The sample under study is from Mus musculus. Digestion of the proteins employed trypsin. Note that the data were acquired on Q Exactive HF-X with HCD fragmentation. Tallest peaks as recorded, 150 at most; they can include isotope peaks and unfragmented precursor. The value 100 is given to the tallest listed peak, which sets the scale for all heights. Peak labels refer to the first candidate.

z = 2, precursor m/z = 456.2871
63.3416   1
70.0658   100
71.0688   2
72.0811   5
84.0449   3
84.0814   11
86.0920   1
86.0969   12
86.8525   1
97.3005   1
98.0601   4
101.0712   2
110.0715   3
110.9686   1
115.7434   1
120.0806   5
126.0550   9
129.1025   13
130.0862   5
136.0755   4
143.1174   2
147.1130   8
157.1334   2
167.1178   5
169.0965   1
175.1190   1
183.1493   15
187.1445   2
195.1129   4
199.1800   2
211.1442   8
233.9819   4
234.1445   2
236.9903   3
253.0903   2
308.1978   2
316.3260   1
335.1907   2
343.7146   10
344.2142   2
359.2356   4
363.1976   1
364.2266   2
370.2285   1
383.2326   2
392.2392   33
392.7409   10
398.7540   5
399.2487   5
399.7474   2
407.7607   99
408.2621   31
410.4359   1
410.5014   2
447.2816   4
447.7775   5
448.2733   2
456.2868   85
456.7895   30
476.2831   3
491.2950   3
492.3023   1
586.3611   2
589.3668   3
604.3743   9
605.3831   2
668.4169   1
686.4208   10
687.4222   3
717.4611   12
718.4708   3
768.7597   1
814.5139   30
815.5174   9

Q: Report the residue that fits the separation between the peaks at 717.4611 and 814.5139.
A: Between the peaks lies a gap of 97.0528, matching proline (P), for which the residue mass is 97.0528.

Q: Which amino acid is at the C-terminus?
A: Lysine, i.e. K.

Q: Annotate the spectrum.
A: [(70.0658, "imm P"), (71.0688, "imm P M+1"), (84.0814, "imm K-NH3"), (86.0969, "imm L/I"), (129.1025, "y1-H2O"), (130.0862, "y1-NH3"), (147.1130, "y1"), (167.1178, "a2"), (183.1493, "int PL-CO"), (195.1129, "b2"), (211.1442, "int PL"), (234.1445, "y2"), (308.1978, "b3"), (335.1907, "y3"), (359.2356, "y6^2"), (383.2326, "b7^2"), (398.7540, "y7-H2O^2"), (399.2487, "y7-NH3^2"), (399.7474, "y7-NH3^2 M+1"), (407.7607, "y7^2"), (408.2621, "y7^2 M+1"), (447.2816, "parent-H2O^2"), (447.7775, "parent-NH3^2"), (456.2868, "parent^2"), (456.7895, "parent^2 M+1"), (491.2950, "y4"), (492.3023, "y4 M+1"), (586.3611, "y5-H2O"), (604.3743, "y5"), (605.3831, "y5 M+1"), (717.4611, "y6"), (718.4708, "y6 M+1"), (814.5139, "y7"), (815.5174, "y7 M+1")]

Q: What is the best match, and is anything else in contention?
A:
#1 PPLLRTSK 99%